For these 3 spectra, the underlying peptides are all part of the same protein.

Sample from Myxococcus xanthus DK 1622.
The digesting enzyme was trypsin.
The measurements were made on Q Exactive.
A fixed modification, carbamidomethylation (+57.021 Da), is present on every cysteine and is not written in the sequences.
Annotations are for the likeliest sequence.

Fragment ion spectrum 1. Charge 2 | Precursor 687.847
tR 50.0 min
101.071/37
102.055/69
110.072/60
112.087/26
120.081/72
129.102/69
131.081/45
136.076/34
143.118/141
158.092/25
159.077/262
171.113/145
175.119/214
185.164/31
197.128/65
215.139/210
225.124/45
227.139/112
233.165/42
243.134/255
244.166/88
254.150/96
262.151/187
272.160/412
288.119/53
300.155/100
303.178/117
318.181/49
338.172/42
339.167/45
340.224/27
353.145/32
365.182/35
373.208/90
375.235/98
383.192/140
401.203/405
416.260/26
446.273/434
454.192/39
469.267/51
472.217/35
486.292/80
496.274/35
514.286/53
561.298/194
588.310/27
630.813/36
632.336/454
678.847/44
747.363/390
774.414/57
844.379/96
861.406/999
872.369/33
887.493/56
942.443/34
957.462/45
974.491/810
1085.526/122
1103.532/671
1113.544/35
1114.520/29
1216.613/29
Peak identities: 175.12 y1; 262.15 y2; 375.24 y3; 446.27 y4; 561.30 y5; 632.34 y6; 747.36 y7; 861.41 y8; 974.49 y9; 1103.53 y10; 1216.61 y11; 159.08 b2; 272.16 b3; 401.20 b4; 514.29 b5; 1113.54 b11; 158.09 y1-NH3; 365.18 y7-H2O++; 844.38 y8-NH3; 957.46 y9-NH3; 1085.53 y10-H2O; 254.15 b3-H2O; 383.19 b4-H2O; 496.27 b5-H2O; 131.08 a2; 244.17 a3; 373.21 a4; 486.29 a5; 678.85 p-H2O++; 143.12 int. GI-CO; 171.11 int. GI; 215.14 int. IE-CO; 225.12 int. IE-H2O; 243.13 int. IE; 300.16 int. GIE; 102.06 E immonium; 112.09 R-NH3 immonium
Peptide matches:
* TGIELNDADALSR (99%)

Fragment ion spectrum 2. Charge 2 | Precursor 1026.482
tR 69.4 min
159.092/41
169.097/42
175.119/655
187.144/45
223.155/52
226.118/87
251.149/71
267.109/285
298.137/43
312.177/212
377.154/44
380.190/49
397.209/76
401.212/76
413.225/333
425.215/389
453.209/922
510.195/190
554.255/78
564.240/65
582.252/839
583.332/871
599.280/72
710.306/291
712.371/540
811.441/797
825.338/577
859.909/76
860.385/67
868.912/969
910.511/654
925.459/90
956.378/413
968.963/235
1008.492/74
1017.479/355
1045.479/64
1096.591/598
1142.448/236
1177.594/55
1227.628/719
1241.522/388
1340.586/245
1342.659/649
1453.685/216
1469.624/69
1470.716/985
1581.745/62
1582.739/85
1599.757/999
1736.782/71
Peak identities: 175.12 y1; 312.18 y2; 413.23 y3; 583.33 y5; 712.37 y6; 811.44 y7; 910.51 y8; 1096.59 y9; 1227.63 y10; 1342.66 y11; 1470.72 y12; 1599.76 y13; 868.91 y14++; 925.46 y15++; 968.96 y16++; 453.21 b4; 582.25 b5; 710.31 b6; 825.34 b7; 956.38 b8; 1142.45 b9; 1241.52 b10; 1340.59 b11; 1469.62 b12; 1453.69 y12-NH3; 1581.75 y13-H2O; 1582.74 y13-NH3; 859.91 y14-H2O++; 298.14 b3-H2O; 564.24 b5-H2O; 425.22 a4; 554.26 a5; 1017.48 p-H2O++; 223.16 int. LH-CO; 251.15 int. LH; 267.11 int. HE; 380.19 int. LHE; 510.20 int. HEQD; 159.09 W immonium
Peptide matches:
* DSLHEQDMWVVEGLTHR (99%)

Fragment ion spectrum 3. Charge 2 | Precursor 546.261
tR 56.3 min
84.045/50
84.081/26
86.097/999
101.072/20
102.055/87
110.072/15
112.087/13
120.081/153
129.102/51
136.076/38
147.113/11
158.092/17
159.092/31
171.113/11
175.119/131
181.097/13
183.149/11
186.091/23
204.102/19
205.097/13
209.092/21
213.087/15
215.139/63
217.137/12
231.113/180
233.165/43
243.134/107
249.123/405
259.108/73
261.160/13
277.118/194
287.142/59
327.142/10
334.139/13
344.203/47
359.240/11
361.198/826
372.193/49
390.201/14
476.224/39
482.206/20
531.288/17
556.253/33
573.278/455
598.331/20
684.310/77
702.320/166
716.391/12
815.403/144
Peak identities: 175.12 y1; 361.20 y2; 476.22 y3; 573.28 y4; 287.14 y4++; 702.32 y5; 815.40 y6; 277.12 b2; 390.20 b3; 158.09 y1-NH3; 556.25 y4-NH3; 684.31 y5-H2O; 259.11 b2-H2O; 372.19 b3-H2O; 102.06 a1; 249.12 a2; 213.09 int. PD; 215.14 int. IE-CO; 233.17 int. FI-CO; 243.13 int. IE; 261.16 int. FI; 84.05 E-H2O immonium; 86.10 L/I immonium; 112.09 R-NH3 immonium; 120.08 F immonium; 159.09 W immonium
Peptide matches:
* EFIEPDWR (99%)

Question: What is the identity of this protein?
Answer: L-lysine 2,3-aminomutase (MXAN_4699, Q1D3A8).

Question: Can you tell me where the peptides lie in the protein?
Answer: EFIEPDWR (26-33), DSLHEQDMWVVEGLTHR (135-151), TGIELNDADALSR (418-430).

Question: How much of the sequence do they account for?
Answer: A total of 38 of 456 residues (8%).